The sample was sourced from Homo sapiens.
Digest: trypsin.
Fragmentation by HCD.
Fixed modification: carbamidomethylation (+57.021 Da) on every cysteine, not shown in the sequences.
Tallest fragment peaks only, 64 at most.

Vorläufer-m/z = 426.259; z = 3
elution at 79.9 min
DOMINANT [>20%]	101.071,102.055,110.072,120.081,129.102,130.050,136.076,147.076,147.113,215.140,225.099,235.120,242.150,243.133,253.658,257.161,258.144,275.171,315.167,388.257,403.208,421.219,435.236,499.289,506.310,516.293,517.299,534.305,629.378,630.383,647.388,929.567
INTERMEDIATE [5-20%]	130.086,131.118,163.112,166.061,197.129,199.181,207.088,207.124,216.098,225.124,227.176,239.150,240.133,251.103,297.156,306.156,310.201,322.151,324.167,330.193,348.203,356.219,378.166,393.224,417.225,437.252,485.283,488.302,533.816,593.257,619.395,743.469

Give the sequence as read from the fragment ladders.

The precursor m/z of 426.259 at charge 3+ translates to a neutral mass of 1275.755 Da.

Starting from water plus a proton (19.018), the y series reads from the C-terminus:
y1 147.113: +128.095 = K
y2 275.171: +128.058 = Q
y3 388.257: +113.086 = L/I
y4 517.299: +129.042 = E
y5 630.383: +113.084 = L/I
y6 743.469: +113.086 = L/I
y ion 929.567: +186.098 = a gap (could be W, or S + V, in either order)
What is left from the last y ion to MH+: 347.20 = an unread stretch

From a start of one proton (1.007), the b ions read from the N-terminal end:
b ion 348.203: +347.196 = an unread stretch
b ion 435.236: +87.033 = S
b ion 534.305: +99.069 = V
b ion 647.388: +113.083 = L/I

What the steps support is [347.196 Da]SVLLELQK; they leave the rest open. Each L may be isoleucine.

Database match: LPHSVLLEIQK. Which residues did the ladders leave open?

The gap of 347.196 is LPH, calculated 347.196.
Calculated mass 1275.755 Da; observed 1275.755 Da.

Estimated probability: 0.99
Assigned peaks:
  101.071 imm(Q)
  102.055 imm(E)
  110.072 imm(H)
  129.102 y1-18
  130.086 y1-17
  147.113 y1
  199.181 int LL-28
  207.088 int HS-18
  207.124 int PH-28
  215.140 int LE-28
  225.099 int HS
  225.124 int LE-18
  227.176 int LL
  235.120 int PH
  242.150 int IQ
  243.133 int LE
  257.161 y2-18
  258.144 y2-17
  275.171 y2
  306.156 int HSV-18
  322.151 int PHS
  324.167 int HSV
  330.193 b3-18
  348.203 b3
  356.219 int LLE
  388.257 y3
  417.225 b4-18
  421.219 int PHSV
  435.236 b4
  437.252 int HSVL
  499.289 y4-18
  506.310 a5
  516.293 b5-18
  517.299 y4
  533.816 y9^2
  534.305 b5
  619.395 a6
  629.378 b6-18
  630.383 y5
  647.388 b6
  743.469 y6
  929.567 y8